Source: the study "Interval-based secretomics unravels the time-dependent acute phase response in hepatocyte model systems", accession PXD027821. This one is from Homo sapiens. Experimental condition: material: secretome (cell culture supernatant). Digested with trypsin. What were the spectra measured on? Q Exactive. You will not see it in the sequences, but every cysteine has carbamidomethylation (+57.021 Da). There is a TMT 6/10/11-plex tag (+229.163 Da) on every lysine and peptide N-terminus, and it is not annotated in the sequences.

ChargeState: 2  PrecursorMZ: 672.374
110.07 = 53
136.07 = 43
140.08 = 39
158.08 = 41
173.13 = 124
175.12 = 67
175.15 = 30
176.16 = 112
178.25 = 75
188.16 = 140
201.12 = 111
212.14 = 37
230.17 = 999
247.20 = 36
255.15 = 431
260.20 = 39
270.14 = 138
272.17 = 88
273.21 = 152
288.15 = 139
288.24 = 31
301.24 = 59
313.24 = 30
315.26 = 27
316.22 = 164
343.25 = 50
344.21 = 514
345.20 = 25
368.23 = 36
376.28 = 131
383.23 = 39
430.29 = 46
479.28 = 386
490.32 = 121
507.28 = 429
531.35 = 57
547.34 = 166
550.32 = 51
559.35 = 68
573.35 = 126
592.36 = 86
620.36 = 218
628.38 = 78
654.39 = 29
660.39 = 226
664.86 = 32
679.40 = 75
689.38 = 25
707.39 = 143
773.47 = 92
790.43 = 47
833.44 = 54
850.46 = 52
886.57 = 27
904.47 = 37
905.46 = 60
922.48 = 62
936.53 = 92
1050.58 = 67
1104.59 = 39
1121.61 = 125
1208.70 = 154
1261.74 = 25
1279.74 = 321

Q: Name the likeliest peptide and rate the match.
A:
* NYLSM(+15.99)NK | almost certain

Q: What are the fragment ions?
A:
tag ion 230.17
a(1) 316.22
b(1) 344.21
y(1) 376.28
a(2) 479.28
y(2) 490.32
b(2) 507.28
y(3)-CH4SO 573.35
a(3) 592.36
b(3) 620.36
y(4)-CH4SO 660.39
a(4) 679.40
b(4)-H2O 689.38
b(4) 707.39
y(5)-CH4SO 773.47
b(5)-CH4SO 790.43
b(6)-CH4SO 904.47
y(6)-CH4SO 936.53

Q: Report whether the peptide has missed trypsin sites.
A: Count: 0.